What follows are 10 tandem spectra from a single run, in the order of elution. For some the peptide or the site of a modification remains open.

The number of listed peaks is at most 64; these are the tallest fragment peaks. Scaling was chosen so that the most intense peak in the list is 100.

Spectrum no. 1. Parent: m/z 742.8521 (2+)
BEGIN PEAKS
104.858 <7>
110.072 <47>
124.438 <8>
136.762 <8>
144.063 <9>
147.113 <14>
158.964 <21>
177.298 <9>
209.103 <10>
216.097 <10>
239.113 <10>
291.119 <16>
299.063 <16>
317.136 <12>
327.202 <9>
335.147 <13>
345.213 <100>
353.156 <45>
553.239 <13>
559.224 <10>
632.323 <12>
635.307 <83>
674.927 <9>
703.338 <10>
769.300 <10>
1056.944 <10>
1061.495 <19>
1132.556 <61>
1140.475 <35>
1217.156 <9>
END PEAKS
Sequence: NTHAETAQTADPTK, 99%
From protein: Pentatricopeptide repeat-containing protein-mitochondrial domain-containing protein (TRIADDRAFT_51543, B3RJP9)
Location: 54-67
Order not fixed by the main ion series: N1-T2, T6-Q8, T9-D11, P12-T13
Annotation:
imm(H) 110.072
y1 147.113
int. HA 209.103
b2 216.097
int. TH 239.113
y3-18 327.202
b3-18 335.147
y3 345.213
b3 353.156
b5 553.239
y6 632.323
y12(2+) 635.307
y10 1061.495
y11 1132.556
b11 1140.475

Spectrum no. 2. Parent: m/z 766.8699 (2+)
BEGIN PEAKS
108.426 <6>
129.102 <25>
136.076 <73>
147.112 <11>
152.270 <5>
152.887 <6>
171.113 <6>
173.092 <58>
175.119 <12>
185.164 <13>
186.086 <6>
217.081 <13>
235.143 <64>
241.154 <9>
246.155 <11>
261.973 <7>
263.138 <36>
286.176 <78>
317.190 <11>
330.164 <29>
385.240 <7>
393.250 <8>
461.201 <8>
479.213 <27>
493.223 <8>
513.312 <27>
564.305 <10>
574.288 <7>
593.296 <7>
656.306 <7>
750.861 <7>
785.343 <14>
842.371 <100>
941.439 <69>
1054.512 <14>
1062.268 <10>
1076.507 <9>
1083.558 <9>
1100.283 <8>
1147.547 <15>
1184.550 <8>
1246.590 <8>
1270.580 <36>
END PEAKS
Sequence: YVSEIVGEN(-17.03)GAANAR, 35%; YVSEIVGENGAAN(-17.03)AR, 35%
Annotation for the first candidate:
imm(Y) 136.076
y1 175.119
int. AN 186.086
int. SE 217.081
a2 235.143
y2 246.155
b2 263.138
int. SEI 330.164
b4-18 461.201
b4 479.213
b5-18 574.288
y7 656.306
y8 785.343
y9 842.371
y10 941.439
y11 1054.512
y13 1270.580

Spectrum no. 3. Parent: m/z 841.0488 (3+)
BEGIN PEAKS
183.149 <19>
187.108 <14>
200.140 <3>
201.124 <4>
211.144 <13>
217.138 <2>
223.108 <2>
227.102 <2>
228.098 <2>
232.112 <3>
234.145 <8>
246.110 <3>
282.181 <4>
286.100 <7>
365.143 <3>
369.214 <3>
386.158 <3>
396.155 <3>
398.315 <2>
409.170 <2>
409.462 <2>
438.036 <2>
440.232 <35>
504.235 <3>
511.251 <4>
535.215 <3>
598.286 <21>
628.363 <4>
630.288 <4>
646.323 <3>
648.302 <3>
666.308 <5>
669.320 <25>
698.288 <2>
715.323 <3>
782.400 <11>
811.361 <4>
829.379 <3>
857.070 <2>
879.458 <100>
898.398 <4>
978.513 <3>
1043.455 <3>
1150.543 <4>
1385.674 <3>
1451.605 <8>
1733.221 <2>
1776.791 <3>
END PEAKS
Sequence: TGSYGSIYSYSTDC(+57.02)VPLASGGYSK with an M+1 precursor, 90%
From protein: Uncharacterized protein (TRIADDRAFT_53036, B3RN47)
Location: 132-155
Order not fixed by the main ion series: T1-S3, G5-I7, S9-C14, G20-Y22, S23-K24
Annotation:
int. PL-28 183.149
int. SI 201.124
int. PL 211.144
b3-18 228.098
y2 234.145
b3 246.110
int. PLA 282.181
int. GSYG 365.143
int. PLAS 369.214
b4 409.170
y9(2+) 440.232
y5 511.251
b6-18 535.215
y6 598.286
b7-18 648.302
b7 666.308
y7 669.320
y8 782.400
b8-18 811.361
b8 829.379
y9 879.458
b9-18 898.398
y10 978.513

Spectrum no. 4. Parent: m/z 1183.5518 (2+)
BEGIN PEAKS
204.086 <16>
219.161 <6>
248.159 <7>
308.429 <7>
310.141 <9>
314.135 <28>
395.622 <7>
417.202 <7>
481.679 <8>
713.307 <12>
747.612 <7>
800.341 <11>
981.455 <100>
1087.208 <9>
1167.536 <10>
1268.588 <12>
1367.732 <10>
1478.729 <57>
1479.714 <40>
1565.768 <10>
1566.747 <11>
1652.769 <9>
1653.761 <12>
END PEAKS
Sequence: N(+0.98)GNPTDLSSPITWPEYTQDTK with an M+1 precursor, 70%; NGN(+0.98)PTDLSSPITWPEYTQDTK with an M+1 precursor, 15%
From protein: Carboxylic ester hydrolase (TRIADDRAFT_32073, B3SA26)
Location: 486-506
Annotation for the first candidate:
y2 248.159
int. PTD 314.135
int. TDLS 417.202
b7 713.307
b8 800.341
y8 981.455
y9 1167.536
y10 1268.588
y12 1478.729
y13 1565.768
y14 1652.769
y14 13C 1653.761

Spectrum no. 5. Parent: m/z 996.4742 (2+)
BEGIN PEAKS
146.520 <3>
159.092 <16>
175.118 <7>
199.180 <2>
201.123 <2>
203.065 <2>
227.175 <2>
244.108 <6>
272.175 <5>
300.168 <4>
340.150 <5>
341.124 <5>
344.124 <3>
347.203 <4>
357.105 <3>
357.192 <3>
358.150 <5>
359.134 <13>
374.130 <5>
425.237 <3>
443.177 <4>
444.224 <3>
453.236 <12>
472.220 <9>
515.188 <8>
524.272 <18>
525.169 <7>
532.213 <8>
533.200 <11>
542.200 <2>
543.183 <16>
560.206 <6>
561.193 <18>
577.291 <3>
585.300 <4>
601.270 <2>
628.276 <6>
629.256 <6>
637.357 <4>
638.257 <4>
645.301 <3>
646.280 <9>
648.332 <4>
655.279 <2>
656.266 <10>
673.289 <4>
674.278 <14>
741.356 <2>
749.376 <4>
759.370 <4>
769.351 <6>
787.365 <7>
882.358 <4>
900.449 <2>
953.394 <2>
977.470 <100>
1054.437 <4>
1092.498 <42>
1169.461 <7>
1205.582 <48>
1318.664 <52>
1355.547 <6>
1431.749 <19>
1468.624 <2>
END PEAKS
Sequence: SDN(+0.98)GWIIIDPMTATETAR, 80%
Annotation:
imm(W) 159.092
y1 175.118
int. II-28 199.180
b2 203.065
int. II 227.175
int. GW 244.108
int. WI-28 272.175
int. WI 300.168
int. DPM 344.124
y3 347.203
b4-18 357.105
int. GWI 357.192
int. N(+0.98)GW 359.134
int. N(+0.98)GWI 472.220
a5 533.200
b5-18 543.183
b5 561.193
y5 577.291
a6 646.280
y6 648.332
b6-18 656.266
b6 674.278
y7 749.376
a7 759.370
b7-18 769.351
b7 787.365
b8 900.449
y9 977.470
y10 1092.498
y11 1205.582
y12 1318.664
y13 1431.749

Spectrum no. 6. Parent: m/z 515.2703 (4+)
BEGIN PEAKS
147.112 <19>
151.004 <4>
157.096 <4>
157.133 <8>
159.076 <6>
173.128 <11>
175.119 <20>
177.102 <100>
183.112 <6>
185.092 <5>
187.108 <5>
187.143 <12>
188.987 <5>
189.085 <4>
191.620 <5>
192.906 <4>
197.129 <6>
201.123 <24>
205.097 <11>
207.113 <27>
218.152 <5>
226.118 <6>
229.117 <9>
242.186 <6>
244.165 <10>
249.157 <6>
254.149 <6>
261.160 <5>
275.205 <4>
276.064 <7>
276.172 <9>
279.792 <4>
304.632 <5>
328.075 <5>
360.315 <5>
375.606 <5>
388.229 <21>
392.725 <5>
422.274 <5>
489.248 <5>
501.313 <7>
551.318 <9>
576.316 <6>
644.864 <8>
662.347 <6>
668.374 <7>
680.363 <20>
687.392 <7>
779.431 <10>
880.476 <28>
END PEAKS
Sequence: GFLKDC(+57.02)PSGTLTVEEFKK with an M+2 precursor, 90%
From protein: EF-hand domain-containing protein (TRIADDRAFT_28010, B3S1B6)
Location: 33-50
Order not fixed by the main ion series: G1-F2, L3-S8, G9-L11
Annotation:
y1 147.112
int. PS-28 157.096
int. GT 159.076
int. TV-28 173.128
a2 177.102
int. TV-18 183.112
int. PS 185.092
int. TV 201.123
b2 205.097
int. VE 229.117
int. LK 242.186
int. FL 261.160
y2 275.205
int. DC(+57.02) 276.064
int. FK 276.172
y3 422.274
y4 551.318
y10(2+) 576.316
y5-18 662.347
y5 680.363
y6 779.431
y7 880.476

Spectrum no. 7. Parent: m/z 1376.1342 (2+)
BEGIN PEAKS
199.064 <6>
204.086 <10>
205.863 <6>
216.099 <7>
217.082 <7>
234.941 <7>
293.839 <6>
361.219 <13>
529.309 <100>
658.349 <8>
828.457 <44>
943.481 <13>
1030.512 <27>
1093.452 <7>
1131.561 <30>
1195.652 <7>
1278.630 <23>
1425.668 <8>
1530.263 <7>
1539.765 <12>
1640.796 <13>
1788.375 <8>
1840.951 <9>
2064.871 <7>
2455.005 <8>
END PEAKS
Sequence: ISYDTDTDSLTNFFTSN(+0.98)GLEPASVR, 90%
From protein: RRM domain-containing protein (TRIADDRAFT_57615, B3RZY1)
Location: 338-362
Order not fixed by the main ion series: I1-L10, T11-F13, G18-L19, P21-A22, S23-R25
Annotation:
int. TN 216.099
int. DT 217.082
y3 361.219
y5 529.309
y6 658.349
y8 828.457
y9 943.481
y10 1030.512
y11 1131.561
y12 1278.630
y15 1640.796

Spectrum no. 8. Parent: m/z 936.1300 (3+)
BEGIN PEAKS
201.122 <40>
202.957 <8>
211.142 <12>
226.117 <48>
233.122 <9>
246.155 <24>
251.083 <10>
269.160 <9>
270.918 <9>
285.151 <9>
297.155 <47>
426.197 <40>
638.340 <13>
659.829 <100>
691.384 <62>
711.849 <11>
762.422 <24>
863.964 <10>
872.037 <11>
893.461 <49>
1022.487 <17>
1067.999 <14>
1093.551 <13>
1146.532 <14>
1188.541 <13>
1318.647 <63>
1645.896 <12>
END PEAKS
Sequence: DILNSLDDM(+15.99)ILDIPGAAEMAGQFIAR with an M+1 precursor, 90%
From protein: MI domain-containing protein (TRIADDRAFT_64126, B3S3I2)
Location: 206-231
Order not fixed by the main ion series: D1-I10, L11-I13, P14-E18, G21-I24, A25-R26
Annotation:
a2 201.122
int. IP 211.142
int. PGA 226.117
y2 246.155
int. PGAA 297.155
int. PGAAE 426.197
y13(2+) 659.829
y6 691.384
y7 762.422
y8 893.461
b10 1146.532
y13 1318.647

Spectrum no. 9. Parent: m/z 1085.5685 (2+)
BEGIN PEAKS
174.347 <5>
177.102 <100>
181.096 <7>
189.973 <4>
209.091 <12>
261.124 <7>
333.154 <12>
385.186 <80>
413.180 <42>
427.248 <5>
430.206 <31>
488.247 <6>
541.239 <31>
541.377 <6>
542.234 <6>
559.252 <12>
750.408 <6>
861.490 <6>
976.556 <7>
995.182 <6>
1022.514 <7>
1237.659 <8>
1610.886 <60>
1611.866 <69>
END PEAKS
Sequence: EPGFQPYLNFLLEDVFLK with an M+1 precursor, 60%
Annotation:
b2-18 209.091
int. GFQ 333.154
b4-18 413.180
int. PGFQ 430.206
int. PYLN 488.247
b5-18 541.239
b5-17 542.234
b5 559.252
y6 750.408
y8 976.556
y10 1237.659
y13 1610.886

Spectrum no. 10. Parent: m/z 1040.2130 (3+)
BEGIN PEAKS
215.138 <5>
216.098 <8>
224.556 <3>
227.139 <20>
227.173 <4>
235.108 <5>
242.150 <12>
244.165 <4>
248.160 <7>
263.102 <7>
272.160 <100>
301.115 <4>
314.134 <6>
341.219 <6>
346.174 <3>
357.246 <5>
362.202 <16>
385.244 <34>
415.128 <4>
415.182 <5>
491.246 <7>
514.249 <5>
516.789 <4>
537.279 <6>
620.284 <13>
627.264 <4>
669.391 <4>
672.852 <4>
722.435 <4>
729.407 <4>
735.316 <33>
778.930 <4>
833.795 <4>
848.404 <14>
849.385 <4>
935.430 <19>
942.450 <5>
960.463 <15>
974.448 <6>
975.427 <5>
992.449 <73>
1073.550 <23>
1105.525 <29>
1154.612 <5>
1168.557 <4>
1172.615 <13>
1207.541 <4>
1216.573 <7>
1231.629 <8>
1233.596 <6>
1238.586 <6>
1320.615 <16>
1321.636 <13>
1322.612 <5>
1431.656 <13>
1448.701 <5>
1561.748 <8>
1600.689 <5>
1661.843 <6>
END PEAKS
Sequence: SAILPTDTVTTMLIVLQSQLGSIDEENTK with an M+1 precursor, 99%
From protein: CCR4-NOT transcription complex subunit 1 (TRIADDRAFT_23606, B3RV73)
Location: 636-664
Order not fixed by the main ion series: S1-I3, P5-M12, L13-V15, T28-K29
Annotation:
int. QS 216.098
int. IL 227.173
int. LQ 242.150
a3 244.165
y2 248.160
b3 272.160
int. PTD 314.134
int. VLQ 341.219
a4 357.246
y3 362.202
b4 385.244
int. PTDT 415.182
y4 491.246
int. PTDTV 514.249
y5 620.284
y6 735.316
y7 848.404
y8 935.430
y9-18 974.448
y9-17 975.427
y9 992.449
y10 1105.525
y11-17 1216.573
b12 1231.629
y11 1233.596
y12 1320.615
y13-17 1431.656
y13 1448.701
y14 1561.748

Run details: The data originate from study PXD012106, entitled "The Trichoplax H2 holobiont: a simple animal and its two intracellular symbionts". Organism of origin: Trichoplax sp. H2. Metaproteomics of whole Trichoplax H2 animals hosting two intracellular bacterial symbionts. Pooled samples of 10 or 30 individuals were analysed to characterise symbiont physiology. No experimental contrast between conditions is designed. Conditions of this sample: material: whole animals. Protein digestion was performed with trypsin. For these measurements the instrument was Q Exactive and fragmentation was done by HCD.